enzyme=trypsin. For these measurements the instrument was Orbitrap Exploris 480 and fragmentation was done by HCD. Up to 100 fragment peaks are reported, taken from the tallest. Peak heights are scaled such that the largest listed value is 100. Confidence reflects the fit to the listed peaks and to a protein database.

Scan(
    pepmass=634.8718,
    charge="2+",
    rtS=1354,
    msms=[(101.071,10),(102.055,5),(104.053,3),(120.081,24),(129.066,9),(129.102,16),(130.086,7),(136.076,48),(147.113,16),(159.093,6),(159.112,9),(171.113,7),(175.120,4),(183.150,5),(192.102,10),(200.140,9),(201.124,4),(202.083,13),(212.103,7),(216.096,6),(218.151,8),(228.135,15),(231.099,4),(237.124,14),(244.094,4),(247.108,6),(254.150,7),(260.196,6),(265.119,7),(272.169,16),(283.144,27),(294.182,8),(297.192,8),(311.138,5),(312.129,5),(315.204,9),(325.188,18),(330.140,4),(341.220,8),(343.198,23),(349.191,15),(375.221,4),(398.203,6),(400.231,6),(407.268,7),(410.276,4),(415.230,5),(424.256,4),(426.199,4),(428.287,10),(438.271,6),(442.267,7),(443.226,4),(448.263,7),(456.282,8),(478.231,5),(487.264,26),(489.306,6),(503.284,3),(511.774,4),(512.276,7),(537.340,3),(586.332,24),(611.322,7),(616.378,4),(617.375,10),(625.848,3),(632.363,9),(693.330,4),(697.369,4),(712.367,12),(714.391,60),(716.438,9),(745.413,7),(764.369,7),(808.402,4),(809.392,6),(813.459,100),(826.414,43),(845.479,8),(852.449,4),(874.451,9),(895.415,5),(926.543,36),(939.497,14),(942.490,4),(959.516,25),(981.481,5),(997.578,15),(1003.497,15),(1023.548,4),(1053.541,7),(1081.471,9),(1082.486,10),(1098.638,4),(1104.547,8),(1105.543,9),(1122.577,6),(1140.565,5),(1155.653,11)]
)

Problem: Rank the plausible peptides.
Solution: IGTAIVQVSQPR
Assignment confidence: 0.99
Other possibilities: none close

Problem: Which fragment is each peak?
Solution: 813.459: y7, 714.391: y6, 926.543: y8, 487.264: y4, 586.332: y5, 343.198: b4, 325.188: b4-H2O, 272.169: y2, 997.578: b10, 1155.653: y11, 428.287: a5, 101.071: Q immonium, 315.204: a4, 341.220: internal-IVQ, 456.282: b5, 171.113: b2, 254.150: b3-H2O, 400.231: y3, 438.271: b5-H2O, 697.369: y6-NH3, 1098.638: y10, 443.226: internal-QVSQ, 175.120: y1, 537.340: b6-H2O

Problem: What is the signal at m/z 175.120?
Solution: Peak at m/z 175.120, assigned y1: the last residue (R), charge 1+.

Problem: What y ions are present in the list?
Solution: y1, y2, y3, y4, y5, y6, y7, y8, y10 and y11.

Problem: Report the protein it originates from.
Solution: MOSC domain containing protein (Celly_0499, F0RA05, Cellulophaga lytica), residues 113 to 124.

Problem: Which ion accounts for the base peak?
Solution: m/z 813.459 is y7: the last 7 residues (VQVSQPR), charge 1+.